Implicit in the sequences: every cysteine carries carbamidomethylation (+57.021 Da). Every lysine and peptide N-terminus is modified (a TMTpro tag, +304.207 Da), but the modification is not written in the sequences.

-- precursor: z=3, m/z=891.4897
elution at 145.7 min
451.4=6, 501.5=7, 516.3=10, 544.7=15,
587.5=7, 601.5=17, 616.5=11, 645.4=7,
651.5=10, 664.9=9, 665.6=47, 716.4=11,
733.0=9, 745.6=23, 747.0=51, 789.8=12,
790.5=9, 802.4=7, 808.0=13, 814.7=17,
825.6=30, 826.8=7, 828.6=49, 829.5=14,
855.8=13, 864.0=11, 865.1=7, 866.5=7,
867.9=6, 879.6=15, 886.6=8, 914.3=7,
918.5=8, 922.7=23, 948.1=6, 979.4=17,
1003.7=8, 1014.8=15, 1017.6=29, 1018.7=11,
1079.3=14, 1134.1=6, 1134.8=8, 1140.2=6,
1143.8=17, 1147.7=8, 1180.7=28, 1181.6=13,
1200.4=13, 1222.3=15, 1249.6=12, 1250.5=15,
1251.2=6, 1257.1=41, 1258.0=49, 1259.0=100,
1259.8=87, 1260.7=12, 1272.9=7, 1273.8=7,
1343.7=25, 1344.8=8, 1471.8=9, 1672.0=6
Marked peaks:
| m/z | ion |
|---|---|
| 516.3 | y(4) |
| 645.4 | y(5) +E |
| 716.4 | y(6) +A |
| 886.6 | y(8) +GL |
| 1017.6 | y(9) +M |
| 1180.7 | y(10) +Y |
| 1343.7 | y(11) +Y |
| 1471.8 | y(12) +Q |
| 1672.0 | y(14) +SL |
| 1134.1 | y(16)++ +KY |
| 501.5 | b(3)++ +TKY |
| 544.7 | b(4)++ +S |
| 601.5 | b(5)++ +L |
| 665.6 | b(6)++ +Q |
| 747.0 | b(7)++ +Y |
| 828.6 | b(8)++ +Y |
| 922.7 | b(10)++ +MG |
| 979.4 | b(11)++ +L |
| 1014.8 | b(12)++ +A |
| 1079.3 | b(13)++ +E |
| 1143.8 | b(14)++ +E |
| 1200.4 | b(15)++ +L |
| 1249.6 | b(16)++ +V |
| 1018.7 | y(9) isotope |
| 1181.6 | y(10) isotope |
| 1344.8 | y(11) isotope |
Call: TKYSLQYYMGLAEELVR, 0.99
Mods: only the fixed ones | Formula: C110[13C]14H196N24[15N]4O34S | Bond coverage: 15 of 16 | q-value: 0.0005 | Source protein: Pyruvate carboxylase, mitochondrial (PC, P11498) | Protein's organism: Homo sapiens | Observed mass: 2671.447 Da | Order not shown by the fragments: K2-Y3

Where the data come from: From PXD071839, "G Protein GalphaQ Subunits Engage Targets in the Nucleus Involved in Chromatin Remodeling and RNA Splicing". The biological material was derived from Homo sapiens. Experimental condition: strain: HEK293A; material: cells; extract: streptavidin pulldown of biotinylated proteins; multiplexed conditions: Galphaq(Q209L)-TurboID, Galphaq(wild type)-TurboID, TurboID-CaaX control. Protease used: trypsin. Fragmentation was carried out by CID, with Orbitrap Fusion as the instrument. The fragment scans are low resolution (about ±0.5 m/z).